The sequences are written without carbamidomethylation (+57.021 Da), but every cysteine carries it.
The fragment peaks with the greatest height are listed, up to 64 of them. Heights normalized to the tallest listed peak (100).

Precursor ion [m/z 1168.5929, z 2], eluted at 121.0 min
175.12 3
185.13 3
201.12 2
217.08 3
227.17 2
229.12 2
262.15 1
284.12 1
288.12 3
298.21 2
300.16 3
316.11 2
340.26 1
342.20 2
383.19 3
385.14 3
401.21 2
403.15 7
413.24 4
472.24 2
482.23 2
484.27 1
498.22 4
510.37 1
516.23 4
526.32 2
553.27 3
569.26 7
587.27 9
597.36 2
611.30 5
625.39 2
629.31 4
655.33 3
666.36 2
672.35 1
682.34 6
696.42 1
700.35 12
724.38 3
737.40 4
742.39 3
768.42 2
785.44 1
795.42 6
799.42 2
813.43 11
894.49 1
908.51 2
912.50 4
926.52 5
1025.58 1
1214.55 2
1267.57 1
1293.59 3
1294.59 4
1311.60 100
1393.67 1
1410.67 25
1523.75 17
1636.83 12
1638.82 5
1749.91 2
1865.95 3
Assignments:
175.12  y1
262.15  y2
482.23  y4
553.27  y5
737.40  y7
1214.55  y11
1311.60  y12
1410.67  y13
1523.75  y14
1636.83  y15
1749.91  y16
185.13  b2
401.21  b4
472.24  b5
587.27  b6
700.35  b7
813.43  b8
926.52  b9
1025.58  b10
1293.59  y12-H2O
383.19  b4-H2O
569.26  b6-H2O
682.34  b7-H2O
795.42  b8-H2O
908.51  b9-H2O
672.35  a7
785.44  a8
201.12  int(LS)
217.08  int(SE)
227.17  int(IL)
229.12  int(DI)
288.12  int(SEA)
300.16  int(ADI)
316.11  int(EAD)
340.26  int(ILL)
342.20  int(DIL)
403.15  int(SEAD)
413.24  int(ADIL)
1294.59  y12-H2O+i
Candidate sequences:
1) ALSEADILLVPSCTEALAGYSR - 99%
Mods: only the fixed ones | Explained intensity: 82% | Bond coverage: 14 of 21 | Species: Ruegeria pomeroyi | Neutral mass: 2335.171 Da

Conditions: Species in the dataset: Alteromonas macleodii and Ruegeria pomeroyi DSS-3. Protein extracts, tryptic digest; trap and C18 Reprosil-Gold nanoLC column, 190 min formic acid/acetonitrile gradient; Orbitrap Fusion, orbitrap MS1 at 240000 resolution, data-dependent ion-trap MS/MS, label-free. The sample: strain: DSS-3; material: cells; medium: glucose + acetate. Protein digestion was performed with trypsin. The instrument was Orbitrap Fusion.